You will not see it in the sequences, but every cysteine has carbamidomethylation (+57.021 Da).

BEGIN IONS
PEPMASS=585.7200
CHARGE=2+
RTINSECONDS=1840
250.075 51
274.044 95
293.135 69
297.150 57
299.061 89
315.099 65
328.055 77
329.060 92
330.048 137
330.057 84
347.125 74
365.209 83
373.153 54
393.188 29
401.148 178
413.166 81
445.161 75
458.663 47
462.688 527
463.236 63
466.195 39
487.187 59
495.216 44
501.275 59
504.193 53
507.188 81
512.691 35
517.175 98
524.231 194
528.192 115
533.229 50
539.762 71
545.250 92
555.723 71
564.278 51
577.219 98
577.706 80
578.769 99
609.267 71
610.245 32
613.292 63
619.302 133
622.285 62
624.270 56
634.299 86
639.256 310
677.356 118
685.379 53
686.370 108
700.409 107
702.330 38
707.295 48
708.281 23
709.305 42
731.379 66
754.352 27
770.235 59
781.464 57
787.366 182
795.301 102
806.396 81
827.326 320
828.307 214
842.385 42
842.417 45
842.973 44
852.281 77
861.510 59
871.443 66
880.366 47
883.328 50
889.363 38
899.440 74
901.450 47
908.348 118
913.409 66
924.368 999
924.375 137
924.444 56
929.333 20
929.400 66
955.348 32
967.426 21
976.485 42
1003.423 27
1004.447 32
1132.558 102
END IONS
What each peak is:
a4 373.153
y3 393.188
b4 401.148
y8++ 462.688
y4 524.231
precursor-NH3++ 577.219
y5 639.256
y7 827.326
y8 924.375
Assignment: DMPGMDMSMR (0.99)
PTMs: none
Formula: C44H75N13O16S4
Theoretical neutral mass: 1169.4338 Da
Error: -7.1 ppm
Bond coverage: 6 of 9
Taxon: Caulobacter vibrioides
Measured neutral mass: 1169.425 Da
Order taken from the database: D1-M2, S8-R10

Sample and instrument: The specimen is from Caulobacter vibrioides NA1000. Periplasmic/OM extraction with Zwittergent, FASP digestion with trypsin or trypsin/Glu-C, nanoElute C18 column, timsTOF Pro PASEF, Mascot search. Conditions of this sample: strain: NA1000; medium: PYE. Proteins were digested with trypsin. The mass spectrometer was timsTOF Pro.